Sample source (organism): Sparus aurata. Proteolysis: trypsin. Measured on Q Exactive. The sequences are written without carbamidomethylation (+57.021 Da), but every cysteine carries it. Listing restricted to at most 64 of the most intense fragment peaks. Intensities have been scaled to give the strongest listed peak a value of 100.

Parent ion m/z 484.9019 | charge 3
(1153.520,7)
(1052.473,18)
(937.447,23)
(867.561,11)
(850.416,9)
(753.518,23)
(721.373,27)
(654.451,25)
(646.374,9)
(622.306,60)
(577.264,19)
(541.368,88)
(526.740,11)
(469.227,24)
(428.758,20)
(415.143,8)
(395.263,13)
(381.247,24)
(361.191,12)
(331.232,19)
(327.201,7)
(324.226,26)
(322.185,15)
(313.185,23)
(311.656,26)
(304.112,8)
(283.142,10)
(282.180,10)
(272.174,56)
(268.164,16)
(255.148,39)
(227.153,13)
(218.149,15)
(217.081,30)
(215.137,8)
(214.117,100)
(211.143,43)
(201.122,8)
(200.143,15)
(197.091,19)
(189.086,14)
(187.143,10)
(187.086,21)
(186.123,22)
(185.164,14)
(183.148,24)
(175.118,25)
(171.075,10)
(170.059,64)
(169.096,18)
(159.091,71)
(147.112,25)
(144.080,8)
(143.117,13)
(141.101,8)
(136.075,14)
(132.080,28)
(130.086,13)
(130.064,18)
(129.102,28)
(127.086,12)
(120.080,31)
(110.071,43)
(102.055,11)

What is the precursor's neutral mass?
1451.684 Da, i.e. (m/z − 1.00728) × 3.

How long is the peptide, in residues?
Residues: 11.

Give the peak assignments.
175.118 (y1), 322.185 (y2), 622.306 (y4), 311.656 (y4^2), 721.373 (y5), 361.191 (y5^2), 850.416 (y6), 937.447 (y7), 469.227 (y7^2), 1052.473 (y8), 526.740 (y8^2), 1153.520 (y9), 577.264 (y9^2), 272.174 (a2), 304.112 (internal-TDS), 102.055 (imm(E)), 110.071 (imm(H)), 120.080 (imm(F)), 136.075 (imm(Y)), 159.091 (imm(W))

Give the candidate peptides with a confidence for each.
WITDSEVHYFR
ID confidence: confident

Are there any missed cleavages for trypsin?
No missed sites.

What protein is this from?
Arachidonate 15-lipoxygenase type B (LOC115591227, A0A671X1D3), residues 97 to 107.

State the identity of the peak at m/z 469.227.
The ion observed at m/z 469.227 is y7^2. It represents the last 7 residues (SEVHYFR), charge 2+.